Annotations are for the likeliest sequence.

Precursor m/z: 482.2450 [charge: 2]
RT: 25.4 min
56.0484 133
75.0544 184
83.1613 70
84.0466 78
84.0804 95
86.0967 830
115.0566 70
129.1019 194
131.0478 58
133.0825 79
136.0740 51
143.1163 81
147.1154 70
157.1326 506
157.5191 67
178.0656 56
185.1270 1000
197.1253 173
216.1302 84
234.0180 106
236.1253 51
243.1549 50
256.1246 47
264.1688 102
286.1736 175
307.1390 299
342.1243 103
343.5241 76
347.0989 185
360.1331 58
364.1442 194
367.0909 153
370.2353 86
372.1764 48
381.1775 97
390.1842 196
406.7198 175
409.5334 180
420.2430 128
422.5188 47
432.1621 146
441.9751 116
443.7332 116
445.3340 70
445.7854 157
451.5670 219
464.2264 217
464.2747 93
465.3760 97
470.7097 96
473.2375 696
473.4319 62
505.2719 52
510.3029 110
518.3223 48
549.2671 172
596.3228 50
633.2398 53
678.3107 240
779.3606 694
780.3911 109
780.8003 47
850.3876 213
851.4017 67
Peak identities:
147.12,y1 +K
307.14,y2 +C(cam)
549.27,y4 +EL
678.31,y5 +E
779.36,y6 +T
390.18,y6^2
850.39,y7 +A
185.13,b2 +LA
286.17,b3 +T
129.10,y1-18
381.18,y6-18^2
157.13,a2
473.24,precursor-18^2
372.18,int(EEL)
84.08,immonium K-17
86.10,immonium L/I
Sequence: LATEELC(cam)K
Certainty: high, 99%
Lower-ranked matches: nothing close
Modified residues: carbamidomethylation on C7 | Formula: C40H70N10O15S | Monoisotopic mass: 962.4743 Da | Explained intensity: 53% | From protein: Mediator of RNA polymerase II transcription subunit 14 (L484_024576, W9RI64) | Residues: 1997-2004 | Residues the ladder does not order: E5-L6

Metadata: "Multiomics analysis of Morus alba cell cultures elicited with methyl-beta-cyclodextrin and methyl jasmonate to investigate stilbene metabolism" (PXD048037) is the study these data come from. This sample is of Morus alba origin. The sample: material: suspension culture cells; extract: total protein, phenol extraction, tryptic digest. Digest: trypsin. Instrument: 6550 iFunnel Q-TOF LC/MS, CID.